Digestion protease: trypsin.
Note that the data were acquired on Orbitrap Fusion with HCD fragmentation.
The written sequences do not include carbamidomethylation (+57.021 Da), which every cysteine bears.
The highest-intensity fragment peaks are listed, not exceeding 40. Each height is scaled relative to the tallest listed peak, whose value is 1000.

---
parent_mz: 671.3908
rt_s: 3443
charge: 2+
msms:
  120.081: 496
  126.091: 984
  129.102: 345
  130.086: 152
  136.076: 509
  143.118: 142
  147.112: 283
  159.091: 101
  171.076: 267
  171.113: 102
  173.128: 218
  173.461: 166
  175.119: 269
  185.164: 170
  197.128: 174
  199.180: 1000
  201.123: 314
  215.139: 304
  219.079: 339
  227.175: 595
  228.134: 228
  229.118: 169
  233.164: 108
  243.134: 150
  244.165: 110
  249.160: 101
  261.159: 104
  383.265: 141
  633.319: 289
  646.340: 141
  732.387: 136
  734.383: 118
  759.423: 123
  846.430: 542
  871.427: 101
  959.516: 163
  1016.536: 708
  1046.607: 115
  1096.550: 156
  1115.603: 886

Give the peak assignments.
143.118 int. GI-CO
171.113 int. GI
175.119 y1+
199.180 a2+
215.139 int. EL-CO
227.175 b2+
228.134 int. IN
243.134 int. EL
383.265 b4+
633.319 y5+
732.387 y6+
846.430 y7+
959.516 y8+
1016.536 y9+
1115.603 y10+

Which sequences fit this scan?
#1 IIVGINVSELER	confident, 99%